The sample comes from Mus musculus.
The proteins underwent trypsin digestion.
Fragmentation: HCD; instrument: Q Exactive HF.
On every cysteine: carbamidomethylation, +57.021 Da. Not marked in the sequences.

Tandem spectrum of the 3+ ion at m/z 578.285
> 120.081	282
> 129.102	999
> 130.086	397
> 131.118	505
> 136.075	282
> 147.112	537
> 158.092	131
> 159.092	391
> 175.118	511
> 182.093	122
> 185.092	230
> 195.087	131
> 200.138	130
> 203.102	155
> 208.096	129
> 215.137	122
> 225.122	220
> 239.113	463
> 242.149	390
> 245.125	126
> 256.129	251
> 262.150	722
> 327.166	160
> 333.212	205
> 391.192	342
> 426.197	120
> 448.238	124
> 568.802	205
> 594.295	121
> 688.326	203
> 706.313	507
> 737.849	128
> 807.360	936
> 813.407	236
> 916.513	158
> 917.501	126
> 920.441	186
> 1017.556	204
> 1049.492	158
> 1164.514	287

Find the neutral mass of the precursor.
Evaluating 3 × (m/z − 1.00728) gives 1731.833 Da.

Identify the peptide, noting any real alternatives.
LQQAKDEITEWESR - 99%

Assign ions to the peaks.
158.09 -> y1-17; 159.09 -> immonium W; 175.12 -> y1; 200.14 -> int AK; 215.14 -> int IT; 225.12 -> b2-17; 242.15 -> b2; 245.13 -> y2-17; 262.15 -> y2; 391.19 -> y3; 706.31 -> y5; 737.85 -> y12-17^2; 807.36 -> y6; 813.41 -> b7; 920.44 -> y7; 1049.49 -> y8; 1164.51 -> y9

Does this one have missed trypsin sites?
1 found, after K5.